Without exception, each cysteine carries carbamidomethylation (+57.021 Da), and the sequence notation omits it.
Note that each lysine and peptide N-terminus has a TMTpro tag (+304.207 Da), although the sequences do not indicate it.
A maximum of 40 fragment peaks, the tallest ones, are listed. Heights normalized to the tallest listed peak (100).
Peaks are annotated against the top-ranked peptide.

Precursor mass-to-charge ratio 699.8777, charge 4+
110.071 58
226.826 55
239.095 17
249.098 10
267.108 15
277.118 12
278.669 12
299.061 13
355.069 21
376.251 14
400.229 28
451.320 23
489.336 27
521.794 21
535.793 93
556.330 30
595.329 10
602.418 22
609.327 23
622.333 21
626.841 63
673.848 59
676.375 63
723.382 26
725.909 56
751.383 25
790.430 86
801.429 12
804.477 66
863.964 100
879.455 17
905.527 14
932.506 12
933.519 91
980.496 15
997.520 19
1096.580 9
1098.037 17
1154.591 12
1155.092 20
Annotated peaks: 400.229 y4, 556.330 y5 +R, 278.669 y5^2, 997.520 y9, 1096.580 y10 +V, 626.841 y12^2 +GV, 676.375 y13^2 +V, 725.909 y14^2 +V, 790.430 y15^2 +E, 863.964 y16^2 +F, 1098.037 y20^2, 1154.591 y21^2 +L, 376.251 b1 +A, 489.336 b2 +L, 602.418 b3 +L, 804.477 b5 +SD, 933.519 b6 +E, 535.793 b7^2 +H, 609.327 b8^2 +F, 673.848 b9^2 +E, 723.382 b10^2 +V, 801.429 b12^2 +VG, 751.383 y7-NH3, 980.496 y9-NH3, 905.527 a6, 249.098 int(EH-H2O), 267.108 int(EH), 277.118 int(FE), 110.071 immonium H, 1155.092 y21^2+i
Potential peptides:
- ALLSDEHFEVVGVVTQPDRPAGR (99%)
Formula: C117[13C]7H199N33[15N]2O38
Mass error: -2.6 ppm
Matched intensity: 84%
Bond coverage: 15 of 22
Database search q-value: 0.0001
Precursor neutral mass: 2795.482 Da
Stretches of unproven order: S4-D5, T15-D18, P20-R23

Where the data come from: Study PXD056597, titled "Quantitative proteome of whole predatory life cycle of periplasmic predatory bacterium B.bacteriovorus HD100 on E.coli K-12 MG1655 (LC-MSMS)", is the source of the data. The analysed material came from Bdellovibrio bacteriovorus HD100. Protease: trypsin. Instrument for these spectra: Orbitrap Fusion Lumos.